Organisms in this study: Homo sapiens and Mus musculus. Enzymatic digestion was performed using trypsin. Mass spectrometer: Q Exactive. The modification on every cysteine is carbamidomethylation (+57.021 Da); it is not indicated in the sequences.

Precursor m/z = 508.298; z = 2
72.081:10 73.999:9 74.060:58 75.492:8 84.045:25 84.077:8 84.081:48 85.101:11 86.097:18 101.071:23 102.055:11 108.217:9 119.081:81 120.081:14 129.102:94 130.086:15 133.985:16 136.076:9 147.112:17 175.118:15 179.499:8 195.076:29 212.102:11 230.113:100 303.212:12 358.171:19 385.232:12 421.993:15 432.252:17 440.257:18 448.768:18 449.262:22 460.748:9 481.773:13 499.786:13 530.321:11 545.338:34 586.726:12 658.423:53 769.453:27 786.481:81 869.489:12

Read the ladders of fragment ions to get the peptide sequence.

The neutral mass is 1014.581 Da for the 2+ precursor at m/z 508.298.

Here is the y series, read from the C-terminus and starting from water plus a proton (19.018):
y1 147.112: +128.094 = K
y2 303.212: +156.100 = R
y3 432.252: +129.040 = E
y4 545.338: +113.086 = L/I
y5 658.423: +113.085 = L/I
y6 786.481: +128.058 = Q
MH+ - last y ion: 229.11 = a gap (could be Q + T, in either order)

b ladder from the N-terminus, baseline proton = 1.007:
b2 230.113: +229.106 = a gap (could be Q + T, in either order)
b3 358.171: +128.058 = Q
b(n) 869.489: +511.318 = a stretch of undetermined residues
From the last b ion to the whole peptide (MH+ - H2O): 128.09 = K

What the steps support is [229.106]QLLERK; they leave the rest open. Read L as L or I.

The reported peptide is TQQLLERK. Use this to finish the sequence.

229.106: TQ, 229.106 by calculation
Whole peptide: calculated 1014.582 Da, measured 1014.581.

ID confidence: 99%
Peak labels:
a1: 74.060
imm. E-H2O: 84.045
imm. K-NH3: 84.081
imm. L/I: 86.097
imm. Q: 101.071
imm. E: 102.055
y1-H2O: 129.102
y1-NH3: 130.086
y1: 147.112
b2-H2O: 212.102
b2: 230.113
y2: 303.212
b3: 358.171
y6-NH3++: 385.232
y3: 432.252
y7-H2O++: 448.768
y7-NH3++: 449.262
prec-NH3++: 499.786
y4: 545.338
y5: 658.423
y6-NH3: 769.453
y6: 786.481
b7: 869.489